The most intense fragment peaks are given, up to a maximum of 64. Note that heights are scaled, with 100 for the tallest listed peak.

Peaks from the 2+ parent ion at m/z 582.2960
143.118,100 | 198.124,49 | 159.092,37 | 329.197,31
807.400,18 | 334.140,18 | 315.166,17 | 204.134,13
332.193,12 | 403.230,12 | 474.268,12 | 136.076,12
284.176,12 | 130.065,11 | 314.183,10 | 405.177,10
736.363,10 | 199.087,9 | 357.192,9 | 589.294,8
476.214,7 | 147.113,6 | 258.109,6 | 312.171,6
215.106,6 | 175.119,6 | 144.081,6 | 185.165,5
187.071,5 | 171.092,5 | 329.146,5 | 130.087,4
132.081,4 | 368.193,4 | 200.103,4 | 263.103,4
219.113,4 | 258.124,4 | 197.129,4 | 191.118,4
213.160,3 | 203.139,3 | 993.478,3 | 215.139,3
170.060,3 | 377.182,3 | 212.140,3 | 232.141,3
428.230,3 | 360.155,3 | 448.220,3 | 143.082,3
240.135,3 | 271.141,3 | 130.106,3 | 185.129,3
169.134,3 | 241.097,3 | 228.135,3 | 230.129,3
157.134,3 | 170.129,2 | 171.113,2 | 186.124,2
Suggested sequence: [Carbamidomethyl]-LWAFDAAQGK
Confidence: 0.90
Precursor mass error: +0.3 ppm; Intensity explained: 66%; Backbone bonds with an ion: 9 of 9; Neutral mass: 1162.577 Da
Peaks accounted for: a1 143.12, immonium W 159.09, a2 329.20, y8 807.40, internal AFD 334.14, y3-NH3 315.17, y2 204.13, y3 332.19, y4 403.23, y5 474.27, y3-H2O 314.18, internal AFDA 405.18, y7 736.36, b2 357.19, y6 589.29, y1 147.11, internal DAA 258.11, internal DA 187.07, y1-NH3 130.09, internal AQ 200.10, internal FD 263.10, internal AF 219.11, internal WA 258.12, internal AF-CO 191.12, y9 993.48, b3 428.23, internal AA 143.08, internal AAQ 271.14, internal WA-CO 230.13, b1 171.11, y2-H2O 186.12

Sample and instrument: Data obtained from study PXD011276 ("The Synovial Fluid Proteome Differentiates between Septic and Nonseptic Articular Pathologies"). Source species: Equus caballus. Experimental condition: material: synovial fluid; health: osteoarthritis; extract: ProteoMiner low-abundance protein enrichment, on-bead tryptic digest. Protein cleavage by trypsin. What were the spectra measured on? Q Exactive.